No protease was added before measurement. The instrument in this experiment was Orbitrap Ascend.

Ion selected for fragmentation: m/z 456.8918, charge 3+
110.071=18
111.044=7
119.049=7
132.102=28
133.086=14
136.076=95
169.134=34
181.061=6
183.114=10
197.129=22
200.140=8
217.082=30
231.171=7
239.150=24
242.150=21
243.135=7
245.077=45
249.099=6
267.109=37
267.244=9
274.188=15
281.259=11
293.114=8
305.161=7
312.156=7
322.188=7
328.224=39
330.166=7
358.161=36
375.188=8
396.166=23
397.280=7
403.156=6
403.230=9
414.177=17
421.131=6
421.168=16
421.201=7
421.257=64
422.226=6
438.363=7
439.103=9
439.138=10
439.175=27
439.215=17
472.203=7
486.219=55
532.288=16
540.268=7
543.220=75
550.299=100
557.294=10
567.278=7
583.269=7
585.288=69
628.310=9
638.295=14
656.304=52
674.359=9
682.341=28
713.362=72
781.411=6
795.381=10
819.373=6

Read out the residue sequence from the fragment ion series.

A precursor at m/z 456.8918 with charge 3+ means a neutral mass of 1367.654 Da.

y series from the C-terminal end, starting value H2O + H+ (19.018):
y2 322.188: +303.170 = a gap that fits F + R (order open)
y3 421.257: +99.069 = V
y4 550.299: +129.042 = E
y5 713.362: +163.063 = Y
Step from the final y ion to the whole peptide (MH+): 655.30 = residues not identified by this step

b ions read from the N-terminal end; the starting point is a proton (1.007):
b2 267.109: +266.102 = a gap that fits E + H (order open)
b3 414.177: +147.068 = F
b4 543.220: +129.043 = E
b5 656.304: +113.084 = L/I
b6 819.373: +163.069 = Y

Putting the steps together: [266.102]FELYEV[303.170]. This is not a full sequence. Leu and Ile weigh the same, so both are written L.

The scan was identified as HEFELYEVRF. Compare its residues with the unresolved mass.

HE weighs 266.102, for the gap of 266.102.
RF weighs 303.170, for the gap of 303.170.
Its calculated mass is 1367.651 Da, and the precursor gives 1367.654.

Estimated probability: 0.99
Ion assignments: immonium H (110.071), immonium Y (136.076), int. EL (243.135), b2-H2O (249.099), b2 (267.109), int. YE (293.114), y2-NH3 (305.161), y2 (322.188), b3-H2O (396.166), b3 (414.177), y3 (421.257), y4-H2O (532.288), b4 (543.220), y4 (550.299), a5 (628.310), b5-H2O (638.295), b5 (656.304), y5 (713.362), b6 (819.373)